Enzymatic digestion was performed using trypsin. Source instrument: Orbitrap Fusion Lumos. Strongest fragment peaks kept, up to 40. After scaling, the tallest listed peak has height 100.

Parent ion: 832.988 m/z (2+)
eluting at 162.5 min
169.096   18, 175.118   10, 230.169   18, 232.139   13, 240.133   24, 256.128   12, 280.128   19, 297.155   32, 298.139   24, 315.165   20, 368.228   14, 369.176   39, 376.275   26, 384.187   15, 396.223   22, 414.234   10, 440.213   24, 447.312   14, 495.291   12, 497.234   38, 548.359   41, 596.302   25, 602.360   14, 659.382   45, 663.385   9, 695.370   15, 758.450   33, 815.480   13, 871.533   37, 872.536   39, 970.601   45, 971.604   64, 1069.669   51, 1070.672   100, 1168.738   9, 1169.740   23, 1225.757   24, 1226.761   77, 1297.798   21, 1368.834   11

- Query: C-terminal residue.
  Arginine (R).

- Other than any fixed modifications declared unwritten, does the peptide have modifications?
  Affirmative: acetylation on the N-terminus.

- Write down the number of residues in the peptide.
  The peptide is 18 residues long.

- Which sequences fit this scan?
  (+42.01)-ASPAAGVVVIVGSGLIGR (prob. 99%)

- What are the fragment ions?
    169.096 int. PA
  175.118 y1
  232.139 y2
  240.133 int. PAA
  256.128 int. SPA
  280.128 b3-H2O
  297.155 int. PAAG
  298.139 b3
  315.165 int. GSGL
  369.176 b4
  396.223 int. PAAGV
  440.213 b5
  495.291 int. PAAGVV
  497.234 b6
  596.302 b7
  602.360 y6
  659.382 y7
  695.370 b8
  758.450 y8
  871.533 y9
  872.536 y9 iso1
  970.601 y10
  1069.669 y11
  1168.738 y12
  1225.757 y13

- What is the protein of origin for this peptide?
  Crystallin lambda 1 (CRYL1, A0ABI7YSK2), residues 2 to 19.

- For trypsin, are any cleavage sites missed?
  None present.

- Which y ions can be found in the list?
  y1, y2, y6, y7, y8, y9, y10, y11, y12 and y13.

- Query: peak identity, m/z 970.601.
  Ion y10 is the peak at m/z 970.601: the last 10 residues (VIVGSGLIGR), charge 1+.